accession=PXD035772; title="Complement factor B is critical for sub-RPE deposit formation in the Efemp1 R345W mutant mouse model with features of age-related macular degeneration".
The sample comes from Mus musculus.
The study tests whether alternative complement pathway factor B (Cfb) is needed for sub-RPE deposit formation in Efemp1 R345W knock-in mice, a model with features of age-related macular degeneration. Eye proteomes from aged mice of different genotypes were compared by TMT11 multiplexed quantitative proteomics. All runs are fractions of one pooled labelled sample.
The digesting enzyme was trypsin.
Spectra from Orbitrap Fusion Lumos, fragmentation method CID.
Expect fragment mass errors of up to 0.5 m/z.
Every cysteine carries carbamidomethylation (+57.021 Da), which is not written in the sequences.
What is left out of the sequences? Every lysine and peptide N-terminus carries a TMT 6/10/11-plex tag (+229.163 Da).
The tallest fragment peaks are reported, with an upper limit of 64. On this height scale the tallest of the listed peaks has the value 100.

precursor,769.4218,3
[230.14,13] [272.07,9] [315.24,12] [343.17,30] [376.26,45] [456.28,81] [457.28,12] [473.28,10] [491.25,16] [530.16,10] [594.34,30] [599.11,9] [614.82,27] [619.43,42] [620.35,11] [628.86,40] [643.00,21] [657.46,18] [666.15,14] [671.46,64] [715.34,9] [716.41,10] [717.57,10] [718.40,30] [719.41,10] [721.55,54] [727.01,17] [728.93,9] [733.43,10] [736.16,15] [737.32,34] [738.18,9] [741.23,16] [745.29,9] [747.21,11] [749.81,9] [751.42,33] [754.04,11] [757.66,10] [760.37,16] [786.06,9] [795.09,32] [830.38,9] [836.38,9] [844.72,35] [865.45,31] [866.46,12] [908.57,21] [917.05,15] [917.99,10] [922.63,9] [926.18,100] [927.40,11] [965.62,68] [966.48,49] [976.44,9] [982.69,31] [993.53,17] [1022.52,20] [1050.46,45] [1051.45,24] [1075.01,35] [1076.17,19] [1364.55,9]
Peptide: LLPPDAEGPHGQFVQDK (confidence 99%)
Molecular formula: C99[13C]8H166N24[15N]2O30 | Calculated mass: 2305.2472 Da | Error: -1.6 ppm | Share of listed intensity explained: 70% | Precursor neutral mass: 2305.244 Da | Stretches of unproven order: P3-A6
Ions assigned:
m/z 315.24: a_1
m/z 343.17: b_1
m/z 376.26: y_1
m/z 456.28: b_2
m/z 457.28: b_2 M+1
m/z 473.28: y_2-H2O
m/z 491.25: y_2
m/z 594.34: y_8++
m/z 619.43: y_3
m/z 620.35: y_3 M+1
m/z 628.86: b_10++
m/z 643.00: y_9++
m/z 657.46: b_11++
m/z 671.46: y_10++
m/z 718.40: y_4
m/z 719.41: y_4 M+1
m/z 721.55: b_12++
m/z 727.01: y_11-H2O++
m/z 736.16: y_11++
m/z 786.06: b_13-H2O++
m/z 795.09: b_13++
m/z 836.38: b_6
m/z 844.72: b_14++
m/z 865.45: y_5
m/z 866.46: y_5 M+1
m/z 908.57: b_15++
m/z 917.05: y_15-H2O++
m/z 926.18: y_15++
m/z 965.62: b_7 or b_16++
m/z 976.44: y_6-NH3
m/z 982.69: y_16++
m/z 993.53: y_6
m/z 1022.52: b_8
m/z 1050.46: y_7
m/z 1051.45: y_7 M+1